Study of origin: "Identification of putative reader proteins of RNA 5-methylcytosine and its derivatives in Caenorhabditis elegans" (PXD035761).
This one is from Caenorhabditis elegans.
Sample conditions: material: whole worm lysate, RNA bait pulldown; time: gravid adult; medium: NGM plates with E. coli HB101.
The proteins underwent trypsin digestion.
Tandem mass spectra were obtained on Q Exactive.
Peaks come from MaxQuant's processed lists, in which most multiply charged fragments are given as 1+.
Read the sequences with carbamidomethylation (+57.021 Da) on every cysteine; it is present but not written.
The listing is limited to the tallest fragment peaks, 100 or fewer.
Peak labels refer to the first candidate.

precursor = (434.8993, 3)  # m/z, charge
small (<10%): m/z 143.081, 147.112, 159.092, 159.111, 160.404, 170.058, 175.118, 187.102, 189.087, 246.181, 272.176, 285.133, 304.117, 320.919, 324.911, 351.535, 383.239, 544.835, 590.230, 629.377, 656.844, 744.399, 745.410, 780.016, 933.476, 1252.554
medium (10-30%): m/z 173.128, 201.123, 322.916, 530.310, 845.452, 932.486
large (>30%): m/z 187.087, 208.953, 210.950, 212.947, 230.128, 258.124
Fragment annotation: {"147.112": "y1 +K", "246.181": "y2 +V", "383.239": "y3 +H", "530.310": "y4 +F", "629.377": "y5 +V", "744.399": "y6 +D", "845.452": "y7 +T", "932.486": "y8 +S", "258.124": "b2 +AW", "230.128": "a2", "159.092": "imm(W)"}
Shortlist: {"AWISTDVFHVK": 0.99}
Modifications: none
Formula: C62H91N15O16
Calculated mass: 1301.6768 Da
Mass error: -0.6 ppm
Bonds covered: 9 of 10
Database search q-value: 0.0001
From protein: L-serine deaminase (srdh-1, Q21080)
Location: 459-469
Observed mass: 1301.676 Da
Residues whose order the peaks leave open: A1-W2